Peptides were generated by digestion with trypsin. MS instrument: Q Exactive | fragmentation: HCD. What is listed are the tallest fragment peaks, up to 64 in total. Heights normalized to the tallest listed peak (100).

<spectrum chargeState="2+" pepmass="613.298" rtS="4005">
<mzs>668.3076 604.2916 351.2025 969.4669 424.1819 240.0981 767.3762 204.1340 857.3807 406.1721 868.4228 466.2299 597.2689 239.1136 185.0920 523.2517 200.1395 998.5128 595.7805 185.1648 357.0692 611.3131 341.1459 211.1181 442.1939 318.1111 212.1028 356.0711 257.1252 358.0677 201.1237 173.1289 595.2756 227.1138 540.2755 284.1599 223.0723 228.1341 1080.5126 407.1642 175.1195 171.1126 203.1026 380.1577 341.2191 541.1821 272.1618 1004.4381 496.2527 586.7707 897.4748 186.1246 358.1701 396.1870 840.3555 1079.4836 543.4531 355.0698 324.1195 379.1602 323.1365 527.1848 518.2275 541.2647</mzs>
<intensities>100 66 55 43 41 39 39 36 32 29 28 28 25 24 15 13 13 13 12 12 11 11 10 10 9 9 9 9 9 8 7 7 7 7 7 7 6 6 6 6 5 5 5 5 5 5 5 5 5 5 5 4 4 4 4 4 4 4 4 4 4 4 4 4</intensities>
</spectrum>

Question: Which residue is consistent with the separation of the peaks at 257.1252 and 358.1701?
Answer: The gap is 101.0449, which matches threonine (T), residue mass 101.0477.

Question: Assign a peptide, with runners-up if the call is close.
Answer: QQTTVAMDFGK
P(correct): 99%

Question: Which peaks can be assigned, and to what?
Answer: 204.1340 y2, 351.2025 y3, 466.2299 y4, 597.2689 y5, 668.3076 y6, 767.3762 y7, 868.4228 y8, 969.4669 y9, 257.1252 b2, 358.1701 b3, 1079.4836 b10, 186.1246 y2-H2O, 239.1136 b2-H2O, 240.0981 b2-NH3, 341.1459 b3-NH3, 442.1939 b4-NH3, 540.2755 b5-H2O, 541.2647 b5-NH3, 611.3131 b6-H2O, 857.3807 b8-H2O, 604.2916 precursor-H2O++, 171.1126 int(VA), 173.1289 int(TV-CO), 185.0920 int(TT-H2O), 201.1237 int(TV), 203.1026 int(TT), 272.1618 int(TVA), 318.1111 int(AMD)

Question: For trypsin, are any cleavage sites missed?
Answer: No site was missed.

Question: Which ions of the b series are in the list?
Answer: b2, b3 and b10.